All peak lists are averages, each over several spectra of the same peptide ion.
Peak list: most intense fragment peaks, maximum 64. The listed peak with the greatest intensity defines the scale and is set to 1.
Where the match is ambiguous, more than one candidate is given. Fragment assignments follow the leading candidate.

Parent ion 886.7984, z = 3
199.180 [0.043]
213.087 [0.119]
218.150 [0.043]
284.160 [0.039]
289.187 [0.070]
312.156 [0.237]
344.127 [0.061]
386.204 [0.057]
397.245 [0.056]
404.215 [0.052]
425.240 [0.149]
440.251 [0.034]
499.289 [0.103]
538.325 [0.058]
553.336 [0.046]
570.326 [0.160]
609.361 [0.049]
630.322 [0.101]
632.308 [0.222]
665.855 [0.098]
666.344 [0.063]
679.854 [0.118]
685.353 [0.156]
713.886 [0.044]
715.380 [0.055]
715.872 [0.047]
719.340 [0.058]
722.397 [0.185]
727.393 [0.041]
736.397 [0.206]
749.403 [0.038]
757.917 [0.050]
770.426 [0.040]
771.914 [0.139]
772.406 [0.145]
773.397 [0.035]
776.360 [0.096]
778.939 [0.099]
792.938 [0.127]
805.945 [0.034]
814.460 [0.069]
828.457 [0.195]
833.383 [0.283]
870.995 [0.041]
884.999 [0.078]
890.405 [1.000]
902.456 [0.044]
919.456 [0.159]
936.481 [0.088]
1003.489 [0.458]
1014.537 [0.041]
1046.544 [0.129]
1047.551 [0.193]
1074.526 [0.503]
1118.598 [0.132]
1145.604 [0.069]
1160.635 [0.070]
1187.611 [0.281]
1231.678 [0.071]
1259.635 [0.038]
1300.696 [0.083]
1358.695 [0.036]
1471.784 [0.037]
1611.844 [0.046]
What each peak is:
y2 +AK 218.150
y3 +A 289.187
y4 +D 404.215
y6 +PM 632.308
y7 +S 719.340
y8 +G 776.360
y9 +G 833.383
y10 +G 890.405
y11 +L 1003.489
y12 +A 1074.526
y13 +I 1187.611
y14 +I 1300.696
y17 +PDV 1611.844
b4 386.204
b5 +L 499.289
b6 +A 570.326
b7 +N(+0.98) 685.353
b9 +SF 919.456
b10 +K 1047.551
b12 +PD 1259.635
b12++ 630.322
b13 +V 1358.695
b13++ 679.854
b14 +I 1471.784
b14++ 736.397
b15++ +I 792.938
b16++ +A 828.457
b17++ +L 884.999
b14-H2O++ 727.393
internal PD 213.087
internal PDV 312.156
internal PMD 344.127
internal PDVI 425.240
internal KPDV 440.251
internal PDVII 538.325
internal PDVIIA 609.361
Peptide: KGAELAN(+0.98)SFKPDVIIALGGGSPMDAAK (near certain, 99%)
Elemental formula: C117H192N30O38S
Calculated monoisotopic mass: 2657.3735 Da
Explained intensity: 74%
Bond coverage: 19 of 26
Organism: Escherichia coli
Residues whose order the peaks leave open: K1-E4, S8-F9, P11-D12, P22-M23, A26-K27

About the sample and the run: The sample material stems from Escherichia coli. MS/MS fragmentation: HCD.